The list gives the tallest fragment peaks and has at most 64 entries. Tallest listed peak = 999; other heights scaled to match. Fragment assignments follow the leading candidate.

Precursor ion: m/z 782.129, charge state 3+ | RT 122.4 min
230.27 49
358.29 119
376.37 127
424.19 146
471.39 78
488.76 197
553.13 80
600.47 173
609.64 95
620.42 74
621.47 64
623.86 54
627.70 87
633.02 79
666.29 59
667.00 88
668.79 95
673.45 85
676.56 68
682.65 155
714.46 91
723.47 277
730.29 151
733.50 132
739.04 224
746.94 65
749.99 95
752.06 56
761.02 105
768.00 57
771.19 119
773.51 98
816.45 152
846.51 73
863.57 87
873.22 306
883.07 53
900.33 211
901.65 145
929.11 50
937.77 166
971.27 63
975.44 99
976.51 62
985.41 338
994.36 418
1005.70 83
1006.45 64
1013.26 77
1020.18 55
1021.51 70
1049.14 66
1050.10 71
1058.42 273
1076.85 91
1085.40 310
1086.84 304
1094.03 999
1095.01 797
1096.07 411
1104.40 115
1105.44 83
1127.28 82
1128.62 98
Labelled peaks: 994.36 (y13++); 985.41 (b13++); 873.22 (y11++); 900.33 (b6); 600.47 (b3); 937.77 (y12++); 816.45 (y10++); 733.50 (y2); 376.37 (y1); 358.29 (b1 or y1-H2O); 771.19 (b5); 975.44 (y4); 609.64 (y6++); 749.99 (b11++); 714.46 (b4); 471.39 (b2); 846.51 (y3); 676.56 (b10-H2O++); 976.51 (y4 13C); 666.29 (y7++)
Match: (tmt)-QLENGEINIEELK(tmt)K(tmt)
Probability correct: 0.99
Mods: a TMT 6/10/11-plex tag on the N-terminus, a TMT 6/10/11-plex tag on K13 and a TMT 6/10/11-plex tag on K14 | Formula: C95[13C]12H181N22[15N]3O32 | Calculated mass: 2343.3618 Da | Source protein: Dual specificity calcium/calmodulin-dependent 3',5'-cyclic nucleotide phosphodiesterase 1B (PDE1B, Q01064) | Protein positions: 45-58 | Taxon: Homo sapiens | Neutral mass: 2343.365 Da

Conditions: Biological source: Homo sapiens. Sample conditions: run type: fraction series; material: hiPSC-derived pancreatic endocrine cells and adult pancreatic islets (mixed in TMT pool); extract: basic pH reversed-phase peptide fraction. Digestion was done with trypsin. Setup: Orbitrap Fusion, CID. Expect fragment mass errors of up to 0.5 m/z.